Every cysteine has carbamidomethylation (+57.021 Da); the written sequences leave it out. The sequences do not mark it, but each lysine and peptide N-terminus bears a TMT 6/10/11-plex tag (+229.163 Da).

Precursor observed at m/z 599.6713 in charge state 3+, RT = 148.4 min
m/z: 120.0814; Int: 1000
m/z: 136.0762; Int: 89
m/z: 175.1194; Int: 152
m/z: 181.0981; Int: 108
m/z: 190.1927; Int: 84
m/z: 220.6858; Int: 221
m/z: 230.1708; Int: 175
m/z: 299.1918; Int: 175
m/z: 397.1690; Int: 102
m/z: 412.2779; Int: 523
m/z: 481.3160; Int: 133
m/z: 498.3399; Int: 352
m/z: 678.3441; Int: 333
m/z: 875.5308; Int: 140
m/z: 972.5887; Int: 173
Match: S[Phospho]LPAFPTYLPLIR (0.99)
Formula: C81[13C]4H135N17[15N]O22P; Error: +4.5 ppm; Backbone bonds with an ion: 6 of 12; Precursor neutral mass: 1795.992 Da; Order taken from the database: L2-A4, T7-L9, P10-I12
Annotated peaks: 175.1194: y1 +R, 498.3399: y4 +PLI, 875.5308: y7 +TYL, 972.5887: y8 +P, 397.1690: b1 +S[Phospho], 678.3441: b4 +LPA, 481.3160: y4-NH3, 412.2779: b2-H3PO4, 120.0814: imm(F), 136.0762: imm(Y), 230.1708: whole tag

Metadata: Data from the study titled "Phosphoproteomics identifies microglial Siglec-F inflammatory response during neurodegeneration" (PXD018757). In terms of species, the sample is from Mus musculus. Sample conditions: method: TMT labelled, phosphopeptide enrichment, LC-MS/MS. Proteins were cut into peptides with trypsin. Fragmentation technique: HCD.